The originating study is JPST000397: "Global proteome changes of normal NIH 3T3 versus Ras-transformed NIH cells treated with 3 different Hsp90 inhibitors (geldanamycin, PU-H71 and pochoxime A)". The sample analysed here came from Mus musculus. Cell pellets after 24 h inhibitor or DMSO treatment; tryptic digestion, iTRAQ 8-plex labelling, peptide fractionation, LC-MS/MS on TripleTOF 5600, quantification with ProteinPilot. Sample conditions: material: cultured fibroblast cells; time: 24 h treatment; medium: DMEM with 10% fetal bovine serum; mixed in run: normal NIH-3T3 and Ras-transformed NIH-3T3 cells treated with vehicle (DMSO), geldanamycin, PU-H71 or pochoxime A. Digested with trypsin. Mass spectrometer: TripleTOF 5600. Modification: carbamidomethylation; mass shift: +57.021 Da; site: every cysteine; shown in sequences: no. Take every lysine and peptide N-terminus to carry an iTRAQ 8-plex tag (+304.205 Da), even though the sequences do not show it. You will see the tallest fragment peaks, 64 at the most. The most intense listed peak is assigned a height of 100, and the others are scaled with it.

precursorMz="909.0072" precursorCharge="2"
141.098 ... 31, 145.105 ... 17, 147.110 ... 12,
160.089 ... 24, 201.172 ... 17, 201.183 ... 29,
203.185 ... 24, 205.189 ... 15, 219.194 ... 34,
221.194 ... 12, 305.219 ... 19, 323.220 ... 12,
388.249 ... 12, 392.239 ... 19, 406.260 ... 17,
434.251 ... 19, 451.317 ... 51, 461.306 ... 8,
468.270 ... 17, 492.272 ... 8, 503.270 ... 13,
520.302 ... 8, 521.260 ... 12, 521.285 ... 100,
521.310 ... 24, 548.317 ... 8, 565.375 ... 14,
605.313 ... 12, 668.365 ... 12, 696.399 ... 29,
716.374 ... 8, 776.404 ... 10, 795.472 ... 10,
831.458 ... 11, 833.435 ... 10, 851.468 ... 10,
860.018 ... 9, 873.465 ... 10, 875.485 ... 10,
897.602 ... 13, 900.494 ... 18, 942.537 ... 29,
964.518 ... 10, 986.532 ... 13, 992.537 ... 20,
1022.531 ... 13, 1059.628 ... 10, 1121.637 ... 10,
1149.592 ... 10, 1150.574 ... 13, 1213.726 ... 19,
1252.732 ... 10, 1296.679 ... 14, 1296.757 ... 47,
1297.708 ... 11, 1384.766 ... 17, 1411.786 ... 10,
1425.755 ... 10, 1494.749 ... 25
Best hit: TDPGTVFVMNK [0.99]
PTMs: only the fixed ones
Chemical formula: C67[13C]14H133N19[15N]2O23S
Theoretical neutral mass: 1816.0014 Da
Cleavages seen: 7 of 10
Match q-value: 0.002
Protein match: Large ribosomal subunit protein mL39 (Mrpl39, Q9JKF7)
Residues: 70-80
Observed mass: 1816.000 Da
Ions assigned:
406.260  b1
451.317  y1
503.270  b2-H2O
521.285  b2
521.310  y6++
696.399  y3
776.404  b5
795.472  y4
875.485  b6
900.494  p-NH3++
942.537  y5
1022.531  b7
1121.637  b8